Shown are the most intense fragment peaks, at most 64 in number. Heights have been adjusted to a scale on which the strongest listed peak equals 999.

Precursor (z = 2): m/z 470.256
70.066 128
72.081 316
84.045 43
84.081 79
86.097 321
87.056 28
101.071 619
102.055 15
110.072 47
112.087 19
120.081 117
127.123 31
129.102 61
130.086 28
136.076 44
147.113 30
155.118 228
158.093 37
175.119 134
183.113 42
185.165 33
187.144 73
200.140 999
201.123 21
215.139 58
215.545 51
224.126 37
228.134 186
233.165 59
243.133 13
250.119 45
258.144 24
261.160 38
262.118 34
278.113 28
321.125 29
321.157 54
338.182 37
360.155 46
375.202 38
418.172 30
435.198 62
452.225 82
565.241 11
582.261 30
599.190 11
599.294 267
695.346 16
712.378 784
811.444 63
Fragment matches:
86.10  imm L/I
87.06  a1
112.09  imm R-NH3
120.08  imm F
136.08  imm Y
158.09  y1-NH3
175.12  y1
200.14  a2
228.13  b2
233.17  LF-CO internal
250.12  NY-CO internal
261.16  LF internal
278.11  NY internal
321.16  y2-NH3
338.18  y2
375.20  b3
435.20  y3-NH3
452.23  y3
695.35  y5-NH3
712.38  y5
Possible identities:
  NLFLNYR (prob. 95%)
Modified residues: none
Formula: C44H66N12O11
Explained intensity: 56%
Protein: Leucine-rich repeat-containing protein 28 (Lrrc28, Q3TX51)
Location: 19-25
Taxon: Mus musculus
Observed mass: 938.497 Da

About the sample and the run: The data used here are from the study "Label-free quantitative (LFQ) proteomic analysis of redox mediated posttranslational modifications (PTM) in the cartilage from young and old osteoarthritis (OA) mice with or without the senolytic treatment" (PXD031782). Sample source (organism): Mus musculus. Experimental condition: strain: C57BL/6; material: knee joint cartilage; health: osteoarthritis (anterior cruciate ligament transection). The protease used was trypsin. The instrument was Q Exactive HF.